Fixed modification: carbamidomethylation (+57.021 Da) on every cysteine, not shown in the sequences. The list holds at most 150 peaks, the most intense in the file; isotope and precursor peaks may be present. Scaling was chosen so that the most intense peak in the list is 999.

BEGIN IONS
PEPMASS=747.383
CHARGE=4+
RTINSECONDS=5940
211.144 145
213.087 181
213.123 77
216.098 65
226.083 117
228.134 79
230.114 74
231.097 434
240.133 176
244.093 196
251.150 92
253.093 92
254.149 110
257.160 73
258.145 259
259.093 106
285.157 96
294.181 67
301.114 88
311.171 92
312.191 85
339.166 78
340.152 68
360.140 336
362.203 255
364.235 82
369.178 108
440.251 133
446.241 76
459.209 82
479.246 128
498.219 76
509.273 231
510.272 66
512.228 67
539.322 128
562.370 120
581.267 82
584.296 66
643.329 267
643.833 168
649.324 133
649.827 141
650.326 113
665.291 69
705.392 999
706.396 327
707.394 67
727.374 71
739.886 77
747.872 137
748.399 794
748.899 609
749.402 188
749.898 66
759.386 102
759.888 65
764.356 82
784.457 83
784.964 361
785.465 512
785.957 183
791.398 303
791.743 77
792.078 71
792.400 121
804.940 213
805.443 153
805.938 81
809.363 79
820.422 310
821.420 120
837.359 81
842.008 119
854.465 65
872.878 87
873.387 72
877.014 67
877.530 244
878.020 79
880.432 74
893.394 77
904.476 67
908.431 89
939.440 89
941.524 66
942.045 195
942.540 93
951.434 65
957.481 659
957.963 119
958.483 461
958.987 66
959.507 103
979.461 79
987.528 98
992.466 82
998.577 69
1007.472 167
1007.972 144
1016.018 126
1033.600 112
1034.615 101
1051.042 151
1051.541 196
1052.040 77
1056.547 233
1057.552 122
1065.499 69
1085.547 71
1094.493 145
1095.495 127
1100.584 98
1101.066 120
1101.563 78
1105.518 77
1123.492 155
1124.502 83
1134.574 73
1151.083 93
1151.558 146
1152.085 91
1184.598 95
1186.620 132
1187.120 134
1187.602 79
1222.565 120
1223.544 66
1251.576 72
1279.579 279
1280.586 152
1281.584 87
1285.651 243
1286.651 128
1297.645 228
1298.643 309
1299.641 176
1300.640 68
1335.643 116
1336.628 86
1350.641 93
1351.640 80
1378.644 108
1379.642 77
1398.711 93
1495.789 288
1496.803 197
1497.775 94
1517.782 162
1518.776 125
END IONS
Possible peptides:
1) GVTEEVATVADGQVLPITQVHDPVFSQK, carrying a sodium ion in place of a proton (+21.982 Da) at an undetermined site, 90%
Measured neutral mass: 2985.503 Da
Annotation: b3-H2O 240.133, y2-H2O 257.160, b3 258.145, int GQV 285.157, int PIT-H2O 294.181, int PIT 312.191, int TEE 360.140, y3 362.203, b4-H2O 369.178, int PITQ 440.251, int VTEE 459.209, y8++ 479.246, b5-H2O 498.219, y4 509.273, y4 13C 510.272, int PITQV 539.322, y10-NH3++ 584.296, y11++ 643.329, y11++ 13C 643.833, y6 705.392, y6 13C 706.396, y6 13C2 707.394, y13-NH3++ 739.886, y22+++ 791.398, y14++ 804.940, y14++ 13C 805.443, y14++ 13C2 805.938, y7 820.422, y7 13C 821.420, y15++ 854.465, b10 957.481, b10 13C 958.483, y19++ 1051.042, y19++ 13C 1051.541, y19++ 13C2 1052.040, y9 1056.547, y9 13C 1057.552, b11 1094.493, b11 13C 1095.495, y20++ 1100.584, y21++ 1151.083, y10 1184.598, y22++ 1186.620, y22++ 13C 1187.120, a13 1251.576, b13 1279.579, b13 13C 1280.586, b13 13C2 1281.584, y11 1285.651, y11 13C 1286.651, b14 1378.644, b14 13C 1379.642, y13 1495.789, y13 13C 1496.803

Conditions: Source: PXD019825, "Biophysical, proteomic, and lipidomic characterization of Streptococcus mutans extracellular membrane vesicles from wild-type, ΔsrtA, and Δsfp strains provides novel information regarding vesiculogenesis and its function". Sample species: Streptococcus mutans serotype C. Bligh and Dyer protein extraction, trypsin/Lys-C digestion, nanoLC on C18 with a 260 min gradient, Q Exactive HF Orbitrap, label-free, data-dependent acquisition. Sample conditions: material: cytoplasmic membrane; medium: Terleckyj defined medium; genotype: srtA deletion. The protein sample was treated with trypsin for digestion. Measurements were performed with Q Exactive HF as the instrument.